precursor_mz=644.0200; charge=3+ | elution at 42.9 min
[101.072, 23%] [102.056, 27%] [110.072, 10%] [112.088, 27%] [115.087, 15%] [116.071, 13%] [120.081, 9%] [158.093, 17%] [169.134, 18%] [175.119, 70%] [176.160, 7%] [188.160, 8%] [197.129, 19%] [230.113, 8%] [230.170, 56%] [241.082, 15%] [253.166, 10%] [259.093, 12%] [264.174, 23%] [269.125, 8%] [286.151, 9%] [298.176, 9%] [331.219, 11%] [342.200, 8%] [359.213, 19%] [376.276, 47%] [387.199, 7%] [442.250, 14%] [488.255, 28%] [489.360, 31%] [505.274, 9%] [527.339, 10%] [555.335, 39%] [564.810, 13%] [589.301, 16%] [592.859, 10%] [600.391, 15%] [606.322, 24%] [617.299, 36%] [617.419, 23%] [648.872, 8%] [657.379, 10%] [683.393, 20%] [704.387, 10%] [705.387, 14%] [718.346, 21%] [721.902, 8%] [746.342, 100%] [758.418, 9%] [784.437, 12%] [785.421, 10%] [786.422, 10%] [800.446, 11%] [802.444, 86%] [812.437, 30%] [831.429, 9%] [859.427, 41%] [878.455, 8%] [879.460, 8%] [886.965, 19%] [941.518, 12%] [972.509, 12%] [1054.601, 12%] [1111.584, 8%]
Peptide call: [+229.1629]-EEEELLRPVTTTQR
Match confidence: 99%
Modified residues: a TMT 6/10/11-plex tag on the N-terminus | Elemental formula: C79[13C]4H141N22[15N]O29 | Backbone bonds with an ion: 11 of 13 | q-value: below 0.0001 | Observed mass: 1929.038 Da
Fragment ions:
| m/z | ion |
|---|---|
| 101.072 | imm(Q) |
| 102.056 | imm(E) |
| 112.088 | imm(R-NH3) |
| 158.093 | y1-NH3 |
| 169.134 | internal PV-CO |
| 175.119 | y1 |
| 197.129 | internal PV |
| 230.113 | internal TQ |
| 230.170 | intact tag |
| 241.082 | internal EE-H2O |
| 259.093 | internal EE |
| 286.151 | y2-NH3 |
| 298.176 | internal PVT |
| 331.219 | a1 |
| 359.213 | b1 |
| 387.199 | y3-NH3 |
| 488.255 | b2 |
| 505.274 | y4 |
| 564.810 | b7^2 |
| 589.301 | a3 |
| 592.859 | y10^2 |
| 606.322 | y5 |
| 617.299 | b3 |
| 648.872 | y11-NH3^2 |
| 657.379 | y11^2 |
| 704.387 | b10-H2O^2 |
| 705.387 | y6 |
| 718.346 | a4 |
| 721.902 | y12^2 |
| 746.342 | b4 |
| 784.437 | y7-H2O |
| 785.421 | y7-NH3 |
| 786.422 | y13^2 |
| 802.444 | y7 |
| 831.429 | a5 |
| 859.427 | b5 |
| 941.518 | y8-NH3 |
| 972.509 | b6 |
| 1054.601 | y9-NH3 |
| 1111.584 | b7-NH3 |

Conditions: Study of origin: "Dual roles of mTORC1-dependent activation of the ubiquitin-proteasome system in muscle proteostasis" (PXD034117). Sampled organism(s): Mus musculus. Experimental condition: material: skeletal muscle. Proteins were proteolysed with trypsin. Acquired on Q Exactive HF.